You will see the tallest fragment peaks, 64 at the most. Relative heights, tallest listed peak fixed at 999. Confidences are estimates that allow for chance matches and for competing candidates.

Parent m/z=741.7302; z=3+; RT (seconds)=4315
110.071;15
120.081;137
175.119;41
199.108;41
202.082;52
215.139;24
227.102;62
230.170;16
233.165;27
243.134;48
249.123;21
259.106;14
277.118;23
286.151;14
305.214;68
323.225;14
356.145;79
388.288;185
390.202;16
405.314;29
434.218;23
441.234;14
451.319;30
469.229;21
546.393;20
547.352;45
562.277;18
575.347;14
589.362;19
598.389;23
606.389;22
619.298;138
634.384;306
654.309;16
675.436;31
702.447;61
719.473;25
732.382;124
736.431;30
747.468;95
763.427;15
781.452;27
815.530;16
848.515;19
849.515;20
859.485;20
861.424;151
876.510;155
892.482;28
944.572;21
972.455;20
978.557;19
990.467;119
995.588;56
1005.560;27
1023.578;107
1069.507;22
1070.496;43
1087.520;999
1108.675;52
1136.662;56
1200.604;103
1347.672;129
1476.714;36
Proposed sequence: SNK[+304.2071]LEFLPEEIGQMQR (very high, 99%)
Formula: C91[13C]7H160N24[15N]2O30S | Share of listed intensity explained: 86%
Peak assignments:
ion	m/z
immonium F	120.081
y1	175.119
internal-PE-CO	199.108
b2	202.082
internal-LE-CO	215.139
internal-PE	227.102
internal-LE	243.134
internal-EF-CO	249.123
internal-EF-H2O	259.106
internal-EF	277.118
y2-NH3	286.151
whole tag	305.214
internal-PEE	356.145
internal-LEF	390.202
y3	434.218
internal-LPEE	469.229
internal-K[+304.2071]L	546.393
internal-NK[+304.2071]	547.352
y4	562.277
a3	606.389
y5	619.298
b3	634.384
internal-PEEIGQ	654.309
internal-K[+304.2071]LE	675.436
a4	719.473
y6	732.382
b4	747.468
a5	848.515
a5 isotope	849.515
b5-NH3	859.485
y7	861.424
b5	876.510
y8-H2O	972.455
y8	990.467
a6	995.588
b6-H2O	1005.560
b6	1023.578
y9-H2O	1069.507
y9-NH3	1070.496
y9	1087.520
a7	1108.675
b7	1136.662
y10	1200.604
y11	1347.672
y12	1476.714

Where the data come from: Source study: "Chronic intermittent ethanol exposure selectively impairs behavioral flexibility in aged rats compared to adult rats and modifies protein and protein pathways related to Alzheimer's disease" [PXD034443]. Sample: Rattus norvegicus. Sample conditions: material: hippocampus; time: young adult (8 weeks old at start); tmt mix: ethanol gavage and water gavage rats; fraction: 21. Protease for the digest: trypsin. What were the spectra measured on? Q Exactive HF.